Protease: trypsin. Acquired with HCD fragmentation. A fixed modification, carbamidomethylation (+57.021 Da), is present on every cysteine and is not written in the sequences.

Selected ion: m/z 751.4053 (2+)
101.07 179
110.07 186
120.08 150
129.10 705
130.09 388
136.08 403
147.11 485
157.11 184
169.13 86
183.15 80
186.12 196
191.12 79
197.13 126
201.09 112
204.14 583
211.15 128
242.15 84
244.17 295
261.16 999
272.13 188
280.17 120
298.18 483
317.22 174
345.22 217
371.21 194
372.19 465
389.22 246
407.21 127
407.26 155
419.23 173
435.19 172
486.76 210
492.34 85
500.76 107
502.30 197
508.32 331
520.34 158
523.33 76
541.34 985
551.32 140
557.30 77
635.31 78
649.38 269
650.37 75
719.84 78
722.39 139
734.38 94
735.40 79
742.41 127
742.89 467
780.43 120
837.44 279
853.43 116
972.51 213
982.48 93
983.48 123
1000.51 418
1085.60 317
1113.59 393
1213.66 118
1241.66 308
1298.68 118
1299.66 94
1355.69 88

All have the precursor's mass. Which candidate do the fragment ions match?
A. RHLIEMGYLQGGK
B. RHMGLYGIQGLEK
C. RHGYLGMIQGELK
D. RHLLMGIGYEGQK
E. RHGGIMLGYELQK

A
Matched b and y ions per candidate: 21 for A, 2 for B, 2 for C, 5 for D and 2 for E.

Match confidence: very strong
Fragment ions:
mz,ion
101.07,imm. Q
110.07,imm. H
129.10,y(1)-H2O
130.09,y(1)-NH3
136.08,imm. Y
147.11,y(1)
186.12,y(2)-H2O
204.14,y(2)
242.15,internal-LQ
261.16,y(3)
371.21,y(4)-H2O
372.19,y(4)-NH3
389.22,y(4)
407.26,b(3)
419.23,b(7)(2+)
492.34,a(4)
500.76,b(8)(2+)
502.30,y(5)
520.34,b(4)
557.30,b(9)(2+)
649.38,b(5)
722.39,y(7)
742.41,p-H2O(2+)
742.89,p-NH3(2+)
780.43,b(6)
837.44,b(7)
853.43,y(8)
972.51,a(8)
982.48,y(9)
983.48,b(8)-NH3
1000.51,b(8)
1085.60,a(9)
1113.59,b(9)
1213.66,a(10)
1241.66,b(10)
1298.68,b(11)
1355.69,b(12)